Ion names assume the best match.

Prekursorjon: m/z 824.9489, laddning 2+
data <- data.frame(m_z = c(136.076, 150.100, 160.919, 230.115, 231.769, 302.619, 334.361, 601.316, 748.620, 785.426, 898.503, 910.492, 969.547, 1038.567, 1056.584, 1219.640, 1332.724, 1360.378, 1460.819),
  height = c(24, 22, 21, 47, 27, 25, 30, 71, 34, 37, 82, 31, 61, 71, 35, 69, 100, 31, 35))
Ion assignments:
- 785.43: b7
- 898.50: b8 +I
- 969.55: b9 +A
- 1056.58: b10 +S
- 1219.64: b11 +Y
- 1332.72: b12 +L
- 1038.57: b10-18
- 601.32: b11-18^2
- 136.08: immonium Y
Putative IDs:
#1 RSDALELIASYLQVA - 0.90
Mods: none
Chemical formula: C73H121N19O24
Theoretical neutral mass: 1647.8832 Da
Precursor mass error: +0.0 ppm
Backbone bonds with an ion: 6 of 14
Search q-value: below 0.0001
Protein match: NADPH-dependent 7-cyano-7-deazaguanine reductase (queF, A0A0D8FRC6)
Residues: 160-174
Taxon: Ferrimicrobium acidiphilum
Measured neutral mass: 1647.883 Da

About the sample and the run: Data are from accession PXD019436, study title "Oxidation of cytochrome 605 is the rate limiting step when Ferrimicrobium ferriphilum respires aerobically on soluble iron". Derived from Ferrimicrobium acidiphilum DSM 19497. Recorded for this sample: strain: DSM 19497; material: cells. Digestion of the proteins employed trypsin. Tandem mass spectra were obtained on Orbitrap Fusion by means of HCD fragmentation.